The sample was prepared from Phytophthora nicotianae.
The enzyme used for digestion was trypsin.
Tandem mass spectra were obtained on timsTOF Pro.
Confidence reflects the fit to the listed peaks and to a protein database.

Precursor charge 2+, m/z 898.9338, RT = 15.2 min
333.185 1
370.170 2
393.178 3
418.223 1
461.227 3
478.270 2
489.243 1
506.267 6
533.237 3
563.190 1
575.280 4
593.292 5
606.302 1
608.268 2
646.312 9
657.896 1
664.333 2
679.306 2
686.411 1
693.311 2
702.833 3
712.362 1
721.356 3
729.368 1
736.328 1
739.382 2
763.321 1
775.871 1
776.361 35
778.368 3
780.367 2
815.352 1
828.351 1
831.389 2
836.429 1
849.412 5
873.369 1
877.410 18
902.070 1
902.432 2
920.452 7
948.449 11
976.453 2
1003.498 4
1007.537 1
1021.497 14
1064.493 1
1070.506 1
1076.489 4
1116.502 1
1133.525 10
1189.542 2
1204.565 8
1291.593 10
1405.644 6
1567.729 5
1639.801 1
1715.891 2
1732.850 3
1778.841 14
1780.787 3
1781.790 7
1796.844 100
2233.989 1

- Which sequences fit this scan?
  SAAYLSAGQATPAM[Oxidation]QDAK [99%]

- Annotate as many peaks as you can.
  393.178 b4 | 461.227 y4 | 478.270 a5 | 506.267 b5 | 575.280 b6-H2O | 593.292 b6 | 608.268 y5 | 646.312 y13 2+ | 664.333 b7 | 679.306 y6 | 702.833 y14 2+ | 712.362 y7-CH4SO | 721.356 b8 | 775.871 y15-NH3 2+ | 776.361 y7 | 831.389 b9-H2O | 849.412 b9 | 877.410 y8 | 902.432 b10-H2O | 920.452 b10 | 948.449 y9 | 1003.498 b11-H2O | 1021.497 b11 | 1076.489 y10 | 1116.502 y11-NH3 | 1133.525 y11 | 1204.565 y12 | 1291.593 y13 | 1567.729 y15 | 1796.844 precursor

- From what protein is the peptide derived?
  Chaperone DnaK (L914_12565, W2N1C1), residues 95 to 112 (shared; other genes: 4).

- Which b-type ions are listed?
  b4, b5, b6, b7, b8, b9, b10 and b11.

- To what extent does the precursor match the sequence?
  The m/z should be 898.9278 in theory, so the error is +6.7 ppm.

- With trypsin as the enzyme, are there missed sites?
  No missed sites.